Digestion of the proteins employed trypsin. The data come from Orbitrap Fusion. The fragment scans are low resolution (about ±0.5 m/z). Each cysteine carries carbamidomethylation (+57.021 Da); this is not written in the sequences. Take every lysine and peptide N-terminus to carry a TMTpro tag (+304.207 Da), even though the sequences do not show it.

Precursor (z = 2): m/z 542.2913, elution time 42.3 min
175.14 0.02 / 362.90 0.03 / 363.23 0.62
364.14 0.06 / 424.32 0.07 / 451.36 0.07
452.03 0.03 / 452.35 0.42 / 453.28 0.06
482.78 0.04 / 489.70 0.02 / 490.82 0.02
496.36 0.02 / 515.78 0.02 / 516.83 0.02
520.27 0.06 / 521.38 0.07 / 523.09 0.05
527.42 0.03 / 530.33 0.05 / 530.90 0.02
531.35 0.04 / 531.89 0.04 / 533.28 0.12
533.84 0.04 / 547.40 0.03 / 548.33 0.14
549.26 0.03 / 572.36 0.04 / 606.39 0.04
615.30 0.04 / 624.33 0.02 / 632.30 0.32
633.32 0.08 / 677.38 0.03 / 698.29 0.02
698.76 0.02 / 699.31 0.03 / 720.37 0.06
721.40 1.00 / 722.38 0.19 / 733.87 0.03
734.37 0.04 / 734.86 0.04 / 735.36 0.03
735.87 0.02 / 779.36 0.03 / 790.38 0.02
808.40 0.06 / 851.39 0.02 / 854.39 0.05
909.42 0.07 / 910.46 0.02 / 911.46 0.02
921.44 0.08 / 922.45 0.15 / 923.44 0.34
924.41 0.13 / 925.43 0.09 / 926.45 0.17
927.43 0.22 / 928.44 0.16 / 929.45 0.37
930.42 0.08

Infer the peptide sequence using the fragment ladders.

Given a precursor m/z of 542.2913 and a charge of 2+, the neutral mass equals 1082.568 Da.

y ladder (C-terminus first), start = water + proton (19.018):
y1 175.14: +156.12 = R
y3 363.23: +188.09 = maybe G + M, or S + T; order not shown
y(n) 632.30: +269.07 = maybe L/I + R; order not shown
MH+ exceeds the last y ion by 451.28, corresponding to F with the terminal +304.21

b series, N-terminal end first, starting from the mass of a proton (1.007):
b1 452.35: +451.34 = F with the terminal +304.21
b3 606.39: +154.04 = maybe G + P; order not shown
b4 721.40: +115.01 = D
b5 808.40: +87.00 = S
b6 909.42: +101.02 = T
Step from the final b ion to the whole peptide (MH+ - H2O): 156.14 = R

Putting the steps together: F<gap 154.04>DSTR. This is not a full sequence.

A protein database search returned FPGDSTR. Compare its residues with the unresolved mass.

154.04 = PG (calculated 154.074)
Its calculated mass is 1082.568 Da, and the precursor gives 1082.568.

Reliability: almost certain
Peak labels: y(1) = 175.14; y(3) = 363.23; y(3) 13C = 364.14; a(1) = 424.32; b(1) = 452.35; b(1) 13C = 453.28; a(2) = 521.38; precursor-H2O 2+ = 533.28; b(3) = 606.39; y(6)-NH3 = 615.30; y(6) = 632.30; y(6) 13C = 633.32; b(4) = 721.40; b(4) 13C = 722.38; b(5)-H2O = 790.38; b(5) = 808.40; b(6) = 909.42; b(6) 13C = 910.46